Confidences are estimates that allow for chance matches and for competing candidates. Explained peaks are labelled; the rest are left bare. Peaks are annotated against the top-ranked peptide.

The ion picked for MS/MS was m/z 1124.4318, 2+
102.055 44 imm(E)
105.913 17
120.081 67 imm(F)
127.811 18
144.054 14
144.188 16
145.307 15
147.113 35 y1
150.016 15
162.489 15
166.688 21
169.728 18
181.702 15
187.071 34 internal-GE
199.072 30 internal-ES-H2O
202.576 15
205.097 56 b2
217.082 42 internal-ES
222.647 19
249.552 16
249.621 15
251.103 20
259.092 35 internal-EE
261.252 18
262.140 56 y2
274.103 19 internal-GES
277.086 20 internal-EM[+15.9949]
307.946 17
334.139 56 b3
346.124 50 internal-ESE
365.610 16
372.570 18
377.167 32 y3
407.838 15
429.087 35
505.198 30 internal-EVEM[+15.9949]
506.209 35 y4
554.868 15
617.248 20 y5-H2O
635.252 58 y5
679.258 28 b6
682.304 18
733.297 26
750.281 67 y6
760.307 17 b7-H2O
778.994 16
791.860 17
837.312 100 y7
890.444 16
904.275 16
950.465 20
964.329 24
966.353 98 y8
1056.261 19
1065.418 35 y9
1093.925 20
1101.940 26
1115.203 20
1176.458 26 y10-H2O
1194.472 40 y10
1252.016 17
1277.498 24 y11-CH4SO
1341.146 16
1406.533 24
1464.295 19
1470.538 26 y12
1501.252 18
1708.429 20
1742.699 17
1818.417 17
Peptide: FGESEEVEM[+15.9949]EVESDEEDDK
Chance of being right: 0.99
Lower-ranked matches: none in contention
Elemental formula: C90H134N20O45S
Calculated mass: 2246.8533 Da
Precursor error: -1.9 ppm
Matched intensity: 61%
Protein match: Splicing factor 3A subunit 1 (SF3A1, Q15459)
Organism: Homo sapiens
Order not shown by the fragments: F1-G2, S4-E6, E8-M9

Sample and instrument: The sample was sourced from Homo sapiens. Experimental condition: clinical group: histologically normal; time: adult; material: adrenal gland; extract: basic reversed-phase peptide fractionation; method: basic reversed-phase fractionation, LTQ Orbitrap Velos; fraction: 13. Digestion protease: trypsin. Peptides were fragmented with HCD.